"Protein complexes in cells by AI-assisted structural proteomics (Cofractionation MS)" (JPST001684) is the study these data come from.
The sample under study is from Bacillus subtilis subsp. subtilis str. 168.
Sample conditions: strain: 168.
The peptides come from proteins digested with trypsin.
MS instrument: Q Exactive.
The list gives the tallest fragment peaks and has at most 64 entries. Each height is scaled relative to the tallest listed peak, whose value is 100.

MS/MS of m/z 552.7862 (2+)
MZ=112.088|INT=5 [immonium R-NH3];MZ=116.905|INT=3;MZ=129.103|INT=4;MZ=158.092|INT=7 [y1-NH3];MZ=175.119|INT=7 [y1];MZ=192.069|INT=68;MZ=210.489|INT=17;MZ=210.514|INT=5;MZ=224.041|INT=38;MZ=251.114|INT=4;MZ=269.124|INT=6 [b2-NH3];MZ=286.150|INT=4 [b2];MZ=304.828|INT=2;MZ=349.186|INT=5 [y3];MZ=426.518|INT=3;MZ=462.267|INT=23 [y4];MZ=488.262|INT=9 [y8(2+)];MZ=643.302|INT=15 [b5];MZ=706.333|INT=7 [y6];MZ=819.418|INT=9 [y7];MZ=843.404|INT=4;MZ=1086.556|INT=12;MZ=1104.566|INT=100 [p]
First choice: ERLEDLSSR
Probability correct: 0.99
Competing matches: none in contention
Elemental formula: C44H77N15O18 | Mass error: +0.7 ppm | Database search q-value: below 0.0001 | From protein: Putative cysteine ligase BshC (bshC, P55342) | Organism: Bacillus subtilis